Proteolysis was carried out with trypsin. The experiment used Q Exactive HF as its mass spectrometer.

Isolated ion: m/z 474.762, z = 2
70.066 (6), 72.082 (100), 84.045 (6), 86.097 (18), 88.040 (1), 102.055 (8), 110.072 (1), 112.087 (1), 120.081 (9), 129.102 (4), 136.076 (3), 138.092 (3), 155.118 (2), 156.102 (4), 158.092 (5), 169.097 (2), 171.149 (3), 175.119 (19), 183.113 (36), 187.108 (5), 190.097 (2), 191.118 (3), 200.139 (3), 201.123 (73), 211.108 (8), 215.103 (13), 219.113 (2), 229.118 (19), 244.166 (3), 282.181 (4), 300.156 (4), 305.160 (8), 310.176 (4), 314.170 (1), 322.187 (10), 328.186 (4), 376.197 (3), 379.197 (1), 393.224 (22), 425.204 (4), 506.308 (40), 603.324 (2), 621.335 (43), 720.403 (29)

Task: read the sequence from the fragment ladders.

Since the precursor at m/z 474.762 has charge 2+, its neutral mass is 947.509 Da.

y series, C-terminal end first, starting from the mass of water plus a proton (19.018):
y1 175.119: +156.101 = R
y2 322.187: +147.068 = F
y3 393.224: +71.037 = A
y4 506.308: +113.084 = L/I
y5 621.335: +115.027 = D
y6 720.403: +99.068 = V
From the last y ion up to MH+: 228.11 = possibly D + L/I, or E + V (order not shown)

b ions, from the N-terminus, starting at a proton (1.007):
b2 229.118: +228.111 = possibly D + L/I, or E + V, or M + P (order not shown)
b3 328.186: +99.068 = V

Together the steps give <gap 228.111>VDLAFR, with each open stretch written as its mass. L is written for L/I.

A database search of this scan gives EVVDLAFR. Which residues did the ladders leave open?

- EV: calculated 228.111, observed 228.111
The whole peptide comes to 947.508 Da, against 947.509 measured.

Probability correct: 0.99
Peaks accounted for: 72.082 immonium V; 84.045 immonium E-H2O; 86.097 immonium L/I; 88.040 immonium D; 102.055 a1; 112.087 immonium R-NH3; 120.081 immonium F; 158.092 y1-NH3; 175.119 y1; 187.108 int VD-CO; 191.118 int AF-CO; 201.123 a2; 211.108 b2-H2O; 215.103 int VD; 219.113 int AF; 229.118 b2; 300.156 int DLA; 305.160 y2-NH3; 310.176 b3-H2O; 314.170 int VVD; 322.187 y2; 328.186 b3; 376.197 y3-NH3; 393.224 y3; 425.204 b4-H2O; 506.308 y4; 603.324 y5-H2O; 621.335 y5; 720.403 y6